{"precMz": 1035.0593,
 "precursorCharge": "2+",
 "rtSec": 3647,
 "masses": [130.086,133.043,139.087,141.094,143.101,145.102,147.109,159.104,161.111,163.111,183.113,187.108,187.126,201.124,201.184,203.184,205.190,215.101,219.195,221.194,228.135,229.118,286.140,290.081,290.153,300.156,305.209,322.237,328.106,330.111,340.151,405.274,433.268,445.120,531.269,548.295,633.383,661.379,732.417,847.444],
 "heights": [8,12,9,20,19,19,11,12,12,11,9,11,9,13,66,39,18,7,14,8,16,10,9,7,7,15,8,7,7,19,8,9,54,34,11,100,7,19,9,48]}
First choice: (+304.21)-QDLADVVQVC(+57.02)EGK(+304.21) (90%)
Mods: an iTRAQ 8-plex tag on the N-terminus, carbamidomethylation on C10 and an iTRAQ 8-plex tag on K13 | Theoretical neutral mass: 2068.1084 Da | Precursor error: -2.1 ppm | Explained intensity: 41% | Cleavages seen: 5 of 12 | From protein: Cytoplasmic dynein 1 heavy chain 1 (Dync1h1, P38650) | Position in protein: 4427-4439 | Observed mass: 2068.104 Da | Order taken from the database: V6-K13
Assigned peaks: 133.043: Imm-C(cam), 286.140: internal ADV, 300.156: internal DLA, 305.209: whole tag, 405.274: a1, 433.268: b1, 531.269: b2-17, 548.295: b2, 633.383: a3, 661.379: b3, 732.417: b4, 847.444: b5

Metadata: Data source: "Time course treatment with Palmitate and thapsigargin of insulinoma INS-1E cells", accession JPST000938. Sample from Rattus rattus. Experimental condition: material: INS-1E insulinoma cells; strain: INS-1E. Digest: trypsin. The measurements used LTQ Orbitrap Velos as the mass spectrometer and HCD for fragmentation.